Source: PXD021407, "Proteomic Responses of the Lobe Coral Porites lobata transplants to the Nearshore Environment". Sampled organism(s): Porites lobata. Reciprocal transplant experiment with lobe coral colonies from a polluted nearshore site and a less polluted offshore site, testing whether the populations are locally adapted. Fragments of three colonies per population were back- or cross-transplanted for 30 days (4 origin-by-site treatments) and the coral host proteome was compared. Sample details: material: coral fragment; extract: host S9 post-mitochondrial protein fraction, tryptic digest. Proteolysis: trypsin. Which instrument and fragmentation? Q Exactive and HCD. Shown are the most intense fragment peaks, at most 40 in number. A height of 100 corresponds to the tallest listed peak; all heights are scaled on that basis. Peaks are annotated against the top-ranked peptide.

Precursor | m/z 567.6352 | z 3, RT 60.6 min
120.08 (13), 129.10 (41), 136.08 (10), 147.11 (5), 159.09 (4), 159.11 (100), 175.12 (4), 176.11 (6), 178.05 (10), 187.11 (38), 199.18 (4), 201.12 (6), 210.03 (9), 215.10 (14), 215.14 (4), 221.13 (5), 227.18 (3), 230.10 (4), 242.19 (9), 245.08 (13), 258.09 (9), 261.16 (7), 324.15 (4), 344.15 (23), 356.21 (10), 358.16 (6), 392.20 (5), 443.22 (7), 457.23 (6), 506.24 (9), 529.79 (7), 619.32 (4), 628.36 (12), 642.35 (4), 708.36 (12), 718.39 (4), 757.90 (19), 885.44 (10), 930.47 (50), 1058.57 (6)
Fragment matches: a2 at 159.11; y9 at 930.47; y1-H2O at 129.10; b2 at 187.11; int. VDE at 344.15; y14++ at 757.90; int. VD at 215.10; int. DE at 245.08; y13++ at 708.36; y5 at 506.24; int. LK at 242.19; y10++ at 529.79; y3 at 261.16; y10 at 1058.57; y9-NH3++ at 457.23; int. DEL at 358.16; y4 at 392.20; y1 at 147.11; y7 at 718.39; y6 at 619.32
Likeliest peptide: SVVDELKPDVINMGGK, 99%
Chemical formula: C73H125N19O25S; Backbone bonds with an ion: 10 of 15; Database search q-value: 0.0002; Source protein: Small ribosomal subunit protein RACK1 (PLOB_00002795, A0ABN8NAS7); Measured neutral mass: 1699.884 Da; Residues the ladder does not order: S1-V2, D4-L6, P8-D9